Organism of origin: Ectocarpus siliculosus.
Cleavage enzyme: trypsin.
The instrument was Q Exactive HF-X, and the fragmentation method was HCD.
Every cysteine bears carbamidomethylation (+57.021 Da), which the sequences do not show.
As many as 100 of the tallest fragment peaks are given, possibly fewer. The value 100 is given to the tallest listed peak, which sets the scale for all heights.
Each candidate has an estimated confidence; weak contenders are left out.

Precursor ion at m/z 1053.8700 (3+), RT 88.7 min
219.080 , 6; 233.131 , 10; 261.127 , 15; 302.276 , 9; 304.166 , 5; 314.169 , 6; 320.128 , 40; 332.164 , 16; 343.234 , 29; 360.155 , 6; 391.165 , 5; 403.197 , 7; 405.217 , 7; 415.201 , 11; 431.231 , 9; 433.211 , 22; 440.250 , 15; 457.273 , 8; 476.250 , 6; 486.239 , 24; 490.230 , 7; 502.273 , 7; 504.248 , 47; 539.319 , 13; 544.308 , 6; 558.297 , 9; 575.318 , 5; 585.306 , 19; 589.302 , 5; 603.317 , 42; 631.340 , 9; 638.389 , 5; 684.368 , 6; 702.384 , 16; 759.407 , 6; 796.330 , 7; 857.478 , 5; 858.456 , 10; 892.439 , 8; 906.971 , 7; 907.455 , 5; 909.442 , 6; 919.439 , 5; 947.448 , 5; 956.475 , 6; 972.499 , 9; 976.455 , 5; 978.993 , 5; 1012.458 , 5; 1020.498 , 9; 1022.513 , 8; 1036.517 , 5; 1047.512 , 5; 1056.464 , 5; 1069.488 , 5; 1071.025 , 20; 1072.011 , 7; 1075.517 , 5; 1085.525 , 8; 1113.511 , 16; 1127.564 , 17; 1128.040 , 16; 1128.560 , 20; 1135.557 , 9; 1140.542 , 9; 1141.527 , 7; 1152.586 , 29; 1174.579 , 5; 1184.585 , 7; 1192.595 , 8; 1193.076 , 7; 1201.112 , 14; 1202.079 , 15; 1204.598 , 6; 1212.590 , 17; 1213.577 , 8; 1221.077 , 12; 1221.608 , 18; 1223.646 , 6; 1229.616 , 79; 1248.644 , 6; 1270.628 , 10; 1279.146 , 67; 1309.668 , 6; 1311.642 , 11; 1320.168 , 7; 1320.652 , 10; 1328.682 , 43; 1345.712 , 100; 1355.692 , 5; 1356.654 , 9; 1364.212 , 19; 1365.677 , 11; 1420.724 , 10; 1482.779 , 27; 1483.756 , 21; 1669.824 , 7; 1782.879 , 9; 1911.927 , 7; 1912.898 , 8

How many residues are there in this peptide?
Peptide length = 29 residues.

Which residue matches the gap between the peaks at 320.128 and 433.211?
Observed 113.083, residue mass 113.084, matched to leucine or isoleucine (L/I).

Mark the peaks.
y3 343.23; y4 457.27; y5 544.31; y6 631.34; y9 858.46; y10 972.50; y11 1135.56; y13 1345.71; y14 1482.78; y16 1782.88; y18(2+) 1020.50; y19(2+) 1071.03; y20(2+) 1127.56; y21(2+) 1201.11; y22(2+) 1229.62; y23(2+) 1279.15; y24(2+) 1328.68; y25(2+) 1364.21; y26(2+) 1420.72; b3 320.13; b4 433.21; b5 504.25; b6 603.32; b7 702.38; b8 759.41; b17 1911.93; b17(2+) 956.48; y4-NH3 440.25; y21-NH3(2+) 1192.60; y23-NH3(2+) 1270.63; y24-NH3(2+) 1320.17; y25-NH3(2+) 1355.69; b4-H2O 415.20; b5-H2O 486.24; b6-CH4SO 539.32; b6-H2O 585.31; b7-CH4SO 638.39; b7-H2O 684.37; a4 405.22; a5 476.25; a6 575.32; int AM(ox) 219.08; int M(ox)L-CO 233.13; int M(ox)L 261.13; int VGF 304.17; int AM(ox)L 332.16; int AM(ox)LA 403.20; int M(ox)LAV 431.23

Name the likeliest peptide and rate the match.
TAM(ox)LAVVGFLTQENWHPLYNGGLSSNPVK (0.99)